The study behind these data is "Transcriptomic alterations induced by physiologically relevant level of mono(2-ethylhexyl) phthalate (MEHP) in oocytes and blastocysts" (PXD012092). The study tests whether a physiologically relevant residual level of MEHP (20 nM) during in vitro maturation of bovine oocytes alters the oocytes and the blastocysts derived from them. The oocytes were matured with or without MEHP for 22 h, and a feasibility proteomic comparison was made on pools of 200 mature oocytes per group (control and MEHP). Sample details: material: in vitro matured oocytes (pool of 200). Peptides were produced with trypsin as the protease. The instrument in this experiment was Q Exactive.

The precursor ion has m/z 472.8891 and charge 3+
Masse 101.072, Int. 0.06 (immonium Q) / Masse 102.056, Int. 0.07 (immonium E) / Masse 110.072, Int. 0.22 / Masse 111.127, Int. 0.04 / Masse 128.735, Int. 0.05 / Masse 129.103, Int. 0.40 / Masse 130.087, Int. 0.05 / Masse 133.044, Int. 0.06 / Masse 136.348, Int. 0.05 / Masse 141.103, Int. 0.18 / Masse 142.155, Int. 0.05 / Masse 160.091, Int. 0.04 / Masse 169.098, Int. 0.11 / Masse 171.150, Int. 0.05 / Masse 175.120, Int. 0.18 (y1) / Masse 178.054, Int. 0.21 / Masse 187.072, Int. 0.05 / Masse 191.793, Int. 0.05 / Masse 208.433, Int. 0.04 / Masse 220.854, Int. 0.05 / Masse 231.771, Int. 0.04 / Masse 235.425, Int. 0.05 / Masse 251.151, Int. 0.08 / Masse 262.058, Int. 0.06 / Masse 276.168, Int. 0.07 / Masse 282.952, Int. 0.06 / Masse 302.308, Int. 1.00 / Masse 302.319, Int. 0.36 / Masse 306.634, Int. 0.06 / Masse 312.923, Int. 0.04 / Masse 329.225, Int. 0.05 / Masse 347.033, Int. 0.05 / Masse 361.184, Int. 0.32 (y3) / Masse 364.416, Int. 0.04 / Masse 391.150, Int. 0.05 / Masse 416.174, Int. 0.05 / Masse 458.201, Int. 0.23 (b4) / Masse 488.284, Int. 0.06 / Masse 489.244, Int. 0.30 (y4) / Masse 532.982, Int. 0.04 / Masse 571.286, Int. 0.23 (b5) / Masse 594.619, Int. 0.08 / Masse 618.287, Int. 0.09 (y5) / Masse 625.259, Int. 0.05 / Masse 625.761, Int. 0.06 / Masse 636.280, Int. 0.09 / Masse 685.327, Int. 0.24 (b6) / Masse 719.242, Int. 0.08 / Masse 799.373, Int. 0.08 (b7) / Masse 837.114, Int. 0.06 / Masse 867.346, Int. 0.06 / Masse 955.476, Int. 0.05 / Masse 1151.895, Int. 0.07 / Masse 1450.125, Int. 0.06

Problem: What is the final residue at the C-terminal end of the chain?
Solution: Arginine (R)

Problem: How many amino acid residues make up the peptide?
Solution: A total of 12 residues.

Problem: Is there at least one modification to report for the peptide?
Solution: Modifications to report: none.

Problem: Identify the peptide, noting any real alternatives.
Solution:
  DRGELNNEQGER: 99%

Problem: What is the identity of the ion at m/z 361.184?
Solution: The peak at m/z 361.184 is assigned to y3, which represents the last 3 residues (GER), charge 1+.

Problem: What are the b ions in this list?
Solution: b4, b5, b6 and b7.